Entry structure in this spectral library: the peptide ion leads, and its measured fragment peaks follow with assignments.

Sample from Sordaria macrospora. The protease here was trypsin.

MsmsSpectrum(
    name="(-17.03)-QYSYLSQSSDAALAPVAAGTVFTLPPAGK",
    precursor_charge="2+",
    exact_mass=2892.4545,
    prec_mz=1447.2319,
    MZ=[204.133,266.150,301.827,341.182,372.222,451.267,469.277,479.192,479.265,487.171,497.203,505.189,507.186,525.199,558.211,576.224,578.327,582.358,596.340,629.249,638.280,647.262,683.399,689.315,707.301,725.308,742.331,745.346,760.336,762.464,822.477,826.448,830.480,835.359,844.453,853.376,897.479,921.511,923.405,929.545,939.525,940.387,957.541,1010.564,1087.610,1088.638,1124.445,1158.638,1195.495,1213.489,1214.501,1229.671,1266.492,1284.534,1407.788,1425.813,1496.850,1497.840,1609.900,1680.888,1681.934,1685.787,1866.069,1948.126],
    y=[0.01,0.01,0.11,0.11,0.08,0.07,1.00,0.02,0.02,0.01,0.06,0.01,0.08,0.15,0.01,0.02,0.04,0.04,0.01,0.01,0.21,0.04,0.01,0.01,0.04,0.05,0.01,0.01,0.01,0.01,0.01,0.05,0.07,0.02,0.02,0.01,0.02,0.01,0.01,0.02,0.05,0.08,0.04,0.02,0.03,0.01,0.01,0.02,0.02,0.03,0.04,0.04,0.02,0.05,0.01,0.46,0.10,0.15,0.05,0.02,0.03,0.02,0.02,0.02],
    label=["y(2)+","internal PPA","","","y(4)+","","y(5)+","","","","a(4)+","","b(4)-H2O+","b(4)+","","","","y(6)+","","","b(5)+","","y(7)+","","b(6)-H2O+","b(6)+","","","","","","","y(8)+","b(7)-H2O+","","b(7)+","","","","y(9)+","","b(8)+","","","y(11)+","","b(10)-H2O+","y(12)+","b(11)-H2O+","b(11)+","b(11)+ 13C","y(13)+","","b(12)+","y(15)-H2O+","y(15)+","y(16)+","y(16)+ 13C","y(17)+","","","","",""]
)
How sure: near certain, 99%

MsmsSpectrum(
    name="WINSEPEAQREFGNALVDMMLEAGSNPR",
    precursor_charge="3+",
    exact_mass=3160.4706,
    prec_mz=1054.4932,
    MZ=[227.154,255.149,272.175,283.142,300.171,313.113,331.125,386.213,397.186,414.213,473.248,483.233,517.203,530.269,601.304,612.274,613.265,630.290,706.374,730.349,777.400,843.432,865.389,974.474,1029.492,1100.512,1105.512,1107.502,1118.515,1154.531,1169.546,1186.591,1213.590,1220.540,1222.527,1258.081,1266.613,1283.649,1284.667,1312.641,1319.609,1321.602,1331.625,1374.614,1375.145,1375.597,1423.154,1423.636,1424.092,1427.684,1431.652,1432.133,1432.655,1433.699,1488.674,1503.702,1543.679,1674.789,1712.770,1729.758,1757.778,2107.008,2306.124,2532.169],
    y=[0.01,0.12,0.39,0.02,0.10,0.03,0.03,0.02,0.03,0.06,0.04,0.02,0.03,0.14,0.21,0.04,0.03,0.04,0.04,0.23,0.02,0.25,0.02,0.18,0.04,0.07,0.27,0.02,0.02,0.02,0.02,0.01,0.15,0.32,0.03,0.04,0.18,0.03,0.03,0.05,0.27,0.04,0.05,0.02,0.09,0.05,0.03,0.06,0.01,0.14,0.13,0.34,0.13,0.04,0.05,0.03,0.04,0.02,0.04,0.02,0.04,0.02,0.07,1.00],
    label=["","y(2)-NH3+","y(2)+","","b(2)+","internal NSE-H2O","internal NSE","y(3)+","b(3)-NH3+","b(3)+","y(4)+","b(4)-H2O+","","y(5)+","y(6)+","b(5)-H2O+","b(5)-NH3+","b(5)+","","y(7)+","","y(8)+","b(15)++","y(9)+","","","y(10)+","","","","","","","y(11)+","","y(23)-NH3++","y(23)++","","","","y(12)+","","","","","","y(26)-NH3++","","","","y(26)++","","","","","","","y(16)+","b(15)-NH3+","","","y(19)+","y(21)+","y(23)+"]
)
How sure: near certain, 99%

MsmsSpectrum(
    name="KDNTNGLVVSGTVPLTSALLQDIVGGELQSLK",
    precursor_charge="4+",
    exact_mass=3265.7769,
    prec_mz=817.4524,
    MZ=[228.098,242.149,244.093,294.180,312.192,327.166,347.228,357.177,381.212,399.222,426.233,442.265,452.250,458.258,470.260,475.288,555.354,565.339,583.344,588.371,630.285,657.353,678.416,696.430,717.411,726.342,743.368,774.434,814.439,824.481,825.403,831.458,833.455,842.436,913.496,923.484,925.500,930.525,932.519,939.512,941.504,991.573,992.063,1028.528,1038.573,1043.607,1052.598,1085.556,1151.649,1158.638,1168.596,1170.580,1186.612,1239.660,1267.665,1268.663,1285.683,1399.781,1512.854,1670.897,1718.892,1736.897,1772.967,1982.079],
    y=[0.13,0.04,0.09,0.05,0.10,0.09,0.14,0.12,0.03,0.03,0.04,0.03,0.11,0.04,0.16,0.08,0.04,0.06,0.25,0.11,0.06,0.02,0.05,0.13,0.04,0.03,0.22,0.30,0.05,0.08,0.08,1.00,0.03,0.68,0.03,0.04,0.04,0.76,0.03,0.37,0.40,0.04,0.05,0.07,0.05,0.20,0.08,0.04,0.08,0.34,0.62,0.03,0.10,0.05,0.13,0.22,0.37,0.13,0.14,0.03,0.09,0.04,0.03,0.03],
    label=["","internal LQ","internal QD","internal PLT-H2O","internal PLT","","y(3)+","internal LQD","","internal PLTS","","internal LQSL","","y(4)-NH3+","internal LLQD","y(4)+","","","internal PLTSAL","y(5)+","b(6)+","","","","y(6)+","b(7)-NH3+","b(7)+","y(7)+","a(8)+","","b(8)-NH3+","y(8)+","","b(8)+","y(9)-NH3+","","b(19)-H2O++","y(9)+","","","b(9)+","","","b(10)+","","y(10)+","","b(11)+","","y(11)+","b(12)-H2O+","","b(12)+","","b(13)-H2O+","","b(13)+","y(13)+","y(14)+","","","","",""]
)
How sure: near certain, 99%

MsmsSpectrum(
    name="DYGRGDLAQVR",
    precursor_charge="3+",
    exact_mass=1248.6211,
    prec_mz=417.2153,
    MZ=[88.038,93.037,101.071,102.055,120.081,127.087,129.102,136.076,143.118,147.113,152.111,155.118,158.092,171.113,173.128,175.119,185.056,199.144,201.124,203.066,219.116,229.118,231.061,247.111,251.102,273.174,274.188,303.214,304.162,322.187,344.146,368.692,373.233,402.247,425.232,428.749,432.256,437.217,437.752,441.198,455.177,473.283,493.270,502.273,528.224,545.340,556.800,567.804,622.332,623.312,641.310,658.425,664.270,719.348,736.373,745.457,758.314,777.352,849.452,964.478,971.536,1079.510,1112.591,1185.643],
    y=[0.06,0.05,0.05,0.08,0.09,0.06,0.15,0.13,1.00,0.07,0.06,0.12,0.05,0.17,0.06,0.19,0.05,0.06,0.14,0.07,0.23,0.06,0.14,0.06,0.36,0.09,0.06,0.09,0.09,0.93,0.05,0.06,0.07,0.18,0.11,0.08,0.38,0.09,0.05,0.05,0.06,0.17,0.14,0.08,0.18,0.60,0.14,0.06,0.30,0.05,0.11,0.06,0.14,0.18,0.42,0.12,0.12,0.05,0.11,0.13,0.82,0.37,0.15,0.47],
    label=["a(1)+","","imm Q","","","","","imm Y","","","","","y(1)-NH3+","","","y(1)+","","","","","","","","","a(2)+","","y(2)+","","","","","","","y(3)+","","","","","","","","y(4)+","","","","","","y(10)++","","","","","b(6)+","","","","","b(7)+","","","y(9)+","","",""]
)
How sure: near certain, 99%